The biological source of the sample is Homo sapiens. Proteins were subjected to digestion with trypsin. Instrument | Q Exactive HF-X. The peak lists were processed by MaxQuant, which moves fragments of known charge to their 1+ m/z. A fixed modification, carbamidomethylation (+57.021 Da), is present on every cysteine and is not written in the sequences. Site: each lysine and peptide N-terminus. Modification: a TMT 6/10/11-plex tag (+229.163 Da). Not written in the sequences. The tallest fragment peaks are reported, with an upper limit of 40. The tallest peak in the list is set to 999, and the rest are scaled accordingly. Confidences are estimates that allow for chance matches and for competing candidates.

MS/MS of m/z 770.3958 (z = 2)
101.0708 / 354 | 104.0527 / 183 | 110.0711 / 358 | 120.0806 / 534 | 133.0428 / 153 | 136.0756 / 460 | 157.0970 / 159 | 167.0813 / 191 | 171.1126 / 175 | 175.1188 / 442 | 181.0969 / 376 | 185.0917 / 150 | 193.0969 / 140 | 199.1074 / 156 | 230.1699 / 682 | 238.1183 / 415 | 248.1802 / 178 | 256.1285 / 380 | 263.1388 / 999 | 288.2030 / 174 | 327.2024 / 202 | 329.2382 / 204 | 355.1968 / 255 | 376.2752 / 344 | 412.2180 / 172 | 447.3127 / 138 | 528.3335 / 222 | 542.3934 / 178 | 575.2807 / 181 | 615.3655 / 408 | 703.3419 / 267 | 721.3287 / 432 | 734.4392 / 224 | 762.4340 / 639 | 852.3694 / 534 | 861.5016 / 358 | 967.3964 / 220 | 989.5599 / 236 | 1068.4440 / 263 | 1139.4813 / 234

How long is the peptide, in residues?
11 residues long.

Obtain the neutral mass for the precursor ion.
1538.777 Da, found by subtracting 1.00728 from the m/z and multiplying the difference by 2.

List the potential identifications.
GLQSFVQCQPF - 0.99

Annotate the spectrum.
  263.1388 y2 +PF
  528.3335 b3 +GLQ
  615.3655 b4 +S
  762.4340 b5 +F
  861.5016 b6 +V
  989.5599 b7 +Q
  734.4392 a5
  101.0708 immonium Q
  120.0806 immonium F
  133.0428 immonium C(cam)
  230.1699 cleaved tag

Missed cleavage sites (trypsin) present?
None were missed.

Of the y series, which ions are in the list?
y2.

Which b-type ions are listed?
b3, b4, b5, b6 and b7.

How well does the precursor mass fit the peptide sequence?
Theory gives m/z 770.3950; the error is then +1.0 ppm.